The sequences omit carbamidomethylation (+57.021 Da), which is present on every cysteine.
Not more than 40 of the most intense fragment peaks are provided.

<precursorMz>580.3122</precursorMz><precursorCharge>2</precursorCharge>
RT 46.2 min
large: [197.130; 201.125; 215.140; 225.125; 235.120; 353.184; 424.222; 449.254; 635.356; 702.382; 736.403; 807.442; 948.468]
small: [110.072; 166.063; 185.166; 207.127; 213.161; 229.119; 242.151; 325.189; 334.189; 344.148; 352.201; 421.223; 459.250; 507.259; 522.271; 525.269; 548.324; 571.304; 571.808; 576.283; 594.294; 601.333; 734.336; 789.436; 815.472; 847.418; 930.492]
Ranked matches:
1. [-17.0265]-QLQATSVPHPV	0.99
Formula: C52H82N14O16 | Calculated mass: 1158.6033 Da | Cleavages seen: 8 of 10 | From protein: Aurora kinase A (AURKA, O14965) | Protein positions: 78-88 | Neutral mass: 1158.610 Da | Order not fixed by the main ion series: Q1-L2, P10-V11
Ions assigned: 110.072 -> imm(H), 197.130 -> a2, 207.127 -> int. PH-CO, 215.140 -> y2, 225.125 -> b2, 235.120 -> int. PH, 242.151 -> int. LQ, 325.189 -> a3, 334.189 -> y3-H2O, 352.201 -> y3, 353.184 -> b3, 421.223 -> int. SVPH, 424.222 -> b4, 449.254 -> y4, 459.250 -> y9-H2O^2, 507.259 -> b5-H2O, 525.269 -> b5, 548.324 -> y5, 571.304 -> precursor-H2O^2, 571.808 -> precursor-H2O^2+i, 594.294 -> b6-H2O, 635.356 -> y6, 736.403 -> y7, 789.436 -> y8-H2O, 807.442 -> y8

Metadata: Species sampled: Homo sapiens. Fragmentation = HCD.